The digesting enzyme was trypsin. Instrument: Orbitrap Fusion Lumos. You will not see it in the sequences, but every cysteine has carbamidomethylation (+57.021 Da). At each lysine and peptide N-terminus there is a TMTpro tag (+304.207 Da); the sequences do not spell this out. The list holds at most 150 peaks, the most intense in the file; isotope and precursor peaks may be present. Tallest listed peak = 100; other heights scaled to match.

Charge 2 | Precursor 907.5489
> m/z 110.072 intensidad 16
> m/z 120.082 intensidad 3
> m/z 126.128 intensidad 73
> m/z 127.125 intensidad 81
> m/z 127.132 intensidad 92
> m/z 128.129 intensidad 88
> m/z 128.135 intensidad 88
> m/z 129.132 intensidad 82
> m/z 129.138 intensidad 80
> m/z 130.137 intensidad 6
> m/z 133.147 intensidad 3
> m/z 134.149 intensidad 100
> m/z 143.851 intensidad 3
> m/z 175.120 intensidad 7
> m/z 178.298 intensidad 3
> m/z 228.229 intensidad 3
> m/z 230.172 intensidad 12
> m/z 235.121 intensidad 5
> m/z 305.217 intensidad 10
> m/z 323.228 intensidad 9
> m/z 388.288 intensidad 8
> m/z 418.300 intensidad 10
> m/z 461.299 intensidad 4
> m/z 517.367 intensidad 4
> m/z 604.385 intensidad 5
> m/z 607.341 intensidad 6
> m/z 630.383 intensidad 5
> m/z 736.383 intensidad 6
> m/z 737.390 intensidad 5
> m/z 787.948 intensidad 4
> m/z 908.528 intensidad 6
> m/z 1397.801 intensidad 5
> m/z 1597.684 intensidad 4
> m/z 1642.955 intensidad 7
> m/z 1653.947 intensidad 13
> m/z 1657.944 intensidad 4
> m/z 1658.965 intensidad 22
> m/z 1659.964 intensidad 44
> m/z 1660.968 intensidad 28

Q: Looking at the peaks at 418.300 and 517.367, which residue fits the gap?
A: A difference of 99.067 is observed; it matches valine (V), residue mass 99.068.

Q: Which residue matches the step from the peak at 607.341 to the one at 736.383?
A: Subtraction gives 129.042, which matches the residue mass of glutamate (E) (129.043).

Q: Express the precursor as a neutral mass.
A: The value is 1813.083 Da, the product of (m/z − 1.00728) and 2.

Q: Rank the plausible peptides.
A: {"LVKEEVFWR": "99%"}

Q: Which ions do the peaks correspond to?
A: 134.15 tag reporter; 127.13 tag reporter; 128.14 tag reporter; 128.13 tag reporter; 129.13 tag reporter; 127.13 tag reporter; 129.14 tag reporter; 126.13 tag reporter; 418.30 b1; 305.22 intact tag; 175.12 y1; 736.38 y5; 607.34 y4; 130.14 tag reporter; 604.39 b5(2+); 737.39 y5 isotope; 517.37 b2; 133.15 tag reporter; 120.08 imm F

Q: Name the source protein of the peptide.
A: Synapse-associated protein 1 (Syap1, Q9D5V6), residues 206 to 214.